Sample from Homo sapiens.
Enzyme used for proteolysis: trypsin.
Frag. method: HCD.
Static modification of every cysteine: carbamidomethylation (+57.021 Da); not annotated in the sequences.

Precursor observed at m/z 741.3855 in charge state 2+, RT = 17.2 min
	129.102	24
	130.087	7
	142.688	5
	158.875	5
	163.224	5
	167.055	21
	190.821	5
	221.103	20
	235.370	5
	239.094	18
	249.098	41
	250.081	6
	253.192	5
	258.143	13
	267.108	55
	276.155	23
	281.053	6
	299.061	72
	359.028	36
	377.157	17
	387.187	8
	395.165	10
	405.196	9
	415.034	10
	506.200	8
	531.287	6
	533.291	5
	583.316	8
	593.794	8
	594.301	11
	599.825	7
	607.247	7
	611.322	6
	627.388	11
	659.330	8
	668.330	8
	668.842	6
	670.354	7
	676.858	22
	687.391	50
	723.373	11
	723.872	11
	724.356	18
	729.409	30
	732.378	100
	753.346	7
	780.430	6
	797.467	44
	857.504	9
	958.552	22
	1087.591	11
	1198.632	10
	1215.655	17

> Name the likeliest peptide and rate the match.
EHQETKPVKEEK
Chance of being right: 0.99

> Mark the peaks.
| m/z | ion |
|---|---|
| 129.102 | y_1-H2O+ |
| 130.087 | y_1-NH3+ |
| 249.098 | b_2-H2O+ |
| 258.143 | y_2-H2O+ |
| 267.108 | b_2+ |
| 276.155 | y_2+ |
| 377.157 | b_3-H2O+ |
| 387.187 | y_3-H2O+ |
| 395.165 | b_3+ |
| 405.196 | y_3+ |
| 506.200 | b_4-H2O+ |
| 533.291 | y_4+ |
| 607.247 | b_5-H2O+ |
| 659.330 | b_11-H2O++ |
| 668.330 | b_11++ |
| 676.858 | y_11++ |
| 729.409 | y_6+ |
| 732.378 | prec-H2O++ |
| 753.346 | b_6+ |
| 857.504 | y_7+ |
| 958.552 | y_8+ |
| 1087.591 | y_9+ |
| 1198.632 | y_10-NH3+ |
| 1215.655 | y_10+ |

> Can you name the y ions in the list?
y2, y3, y4, y6, y7, y8, y9, y10 and y11.